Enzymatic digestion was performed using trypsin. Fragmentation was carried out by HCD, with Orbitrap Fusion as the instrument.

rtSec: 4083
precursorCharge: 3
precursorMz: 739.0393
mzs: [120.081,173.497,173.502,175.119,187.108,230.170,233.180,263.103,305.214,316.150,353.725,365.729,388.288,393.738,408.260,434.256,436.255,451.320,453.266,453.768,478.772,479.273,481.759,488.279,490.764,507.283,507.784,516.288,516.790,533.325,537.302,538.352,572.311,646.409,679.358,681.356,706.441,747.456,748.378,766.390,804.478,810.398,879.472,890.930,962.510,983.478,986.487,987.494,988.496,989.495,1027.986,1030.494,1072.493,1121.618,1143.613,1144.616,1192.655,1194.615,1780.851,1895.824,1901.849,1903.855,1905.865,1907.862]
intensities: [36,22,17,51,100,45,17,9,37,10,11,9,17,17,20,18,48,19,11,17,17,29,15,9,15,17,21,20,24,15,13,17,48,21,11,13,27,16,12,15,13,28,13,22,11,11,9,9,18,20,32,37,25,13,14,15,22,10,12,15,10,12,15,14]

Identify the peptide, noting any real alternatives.
(tmtpro)-MTGSEFDFEEMK(tmtpro)R (confidence 99%)

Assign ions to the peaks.
y1 (175.119); y6(2+) (572.311); b1 (436.255); whole tag (305.214); immonium F (120.081); b5 (810.398); b7 (1072.493); a1 (408.260); y4(2+) (434.256); y6 M+1 (1144.616); y6 (1143.613); b4 (681.356); b2 (537.302)

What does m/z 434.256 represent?
Peak at m/z 434.256, assigned y4(2+): the last 4 residues (EMKR), charge 2+.